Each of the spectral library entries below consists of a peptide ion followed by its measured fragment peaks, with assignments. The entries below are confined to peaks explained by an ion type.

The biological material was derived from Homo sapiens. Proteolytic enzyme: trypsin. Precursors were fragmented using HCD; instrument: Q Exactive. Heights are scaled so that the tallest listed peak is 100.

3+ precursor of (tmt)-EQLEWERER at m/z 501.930
158.092(13) [y1-NH3+]
159.092(44) [imm. W]
175.119(58) [y1+]
230.170(46) [tag ion]
230.635(14) [y3++]
286.150(9) [y2-H2O+]
304.161(16) [y2+]
331.218(13) [a1+]
359.212(40) [b1+]
388.196(33) [y5++]
443.237(13) [y3-NH3+]
459.277(13) [a2+]
487.271(100) [b2+]
572.279(21) [y4-NH3+]
572.358(15) [a3+]
600.354(34) [b3+]
701.405(11) [a4+]
729.397(32) [b4+]
758.357(35) [y5-NH3+]
887.401(14) [y6-NH3+]
Posterior probability: 99%

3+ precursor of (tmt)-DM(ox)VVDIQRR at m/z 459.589
158.092(10) [y1-NH3+]
175.119(59) [y1+]
230.170(59) [tag ion]
286.685(100) [y4++]
317.202(19) [a1+]
345.197(24) [b1+]
428.234(33) [b2-CH4SO+]
438.256(87) [parent-CH4SO+++]
442.252(24) [y3-NH3+]
492.232(12) [b2+]
527.303(32) [b3-CH4SO+]
555.335(11) [y4-NH3+]
626.371(11) [b4-CH4SO+]
670.364(22) [y5-NH3+]
741.398(44) [b5-CH4SO+]
769.429(11) [y6-NH3+]
Posterior probability: 99%

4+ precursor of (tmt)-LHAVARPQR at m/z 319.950
143.118(19) [internal AV-CO]
158.093(8) [y1-NH3+]
171.113(9) [internal AV]
175.119(37) [y1+]
230.170(100) [tag ion]
240.660(9) [b2++]
303.177(4) [y2+]
314.187(16) [y5++]
315.259(29) [a1+]
343.254(46) [b1+]
363.722(17) [y6++]
383.204(8) [y3-NH3+]
399.241(39) [y7++]
400.231(15) [y3+]
480.312(12) [b2+]
539.305(10) [y4-NH3+]
551.353(3) [b3+]
610.344(20) [y5-NH3+]
Posterior probability: 99%

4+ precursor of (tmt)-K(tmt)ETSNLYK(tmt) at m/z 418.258
136.076(50) [imm. Y]
230.170(45) [tag ion]
270.172(2) [y2++]
294.217(7) [b1++]
358.738(21) [b2++]
376.275(100) [y1+]
400.257(8) [b3-H2O++]
409.263(25) [b3++]
443.772(16) [b4-H2O++]
452.778(32) [b4++]
500.794(5) [b5-H2O++]
509.800(72) [b5++]
539.339(51) [y2+]
566.343(4) [b6++]
Posterior probability: 99%

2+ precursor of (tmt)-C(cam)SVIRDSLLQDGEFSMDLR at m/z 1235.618
158.093(5) [y1-NH3+]
175.119(24) [y1+]
230.170(7) [tag ion]
271.177(8) [y2-NH3+]
288.203(100) [y2+]
362.206(3) [a1+]
390.201(7) [b1+]
477.233(8) [b2+]
548.308(4) [a3+]
576.302(11) [b3+]
689.386(4) [b4+]
758.903(6) [b11++]
768.371(7) [y6+]
828.465(3) [b5-NH3+]
845.485(3) [b5+]
851.937(4) [b13++]
943.487(7) [b6-NH3+]
954.435(36) [y8+]
960.515(11) [b6+]
1092.021(5) [b17++]
1143.600(3) [b8-NH3+]
1226.620(3) [parent-H2O++]
1227.108(14) [parent-NH3++]
1256.685(3) [b9-NH3+]
1499.772(4) [b11-NH3+]
1510.718(6) [y13+]
1516.800(27) [b11+]
1625.750(3) [y14+]
1702.856(3) [b13+]
2166.017(3) [b17-NH3+]
2183.030(14) [b17+]
Posterior probability: 99%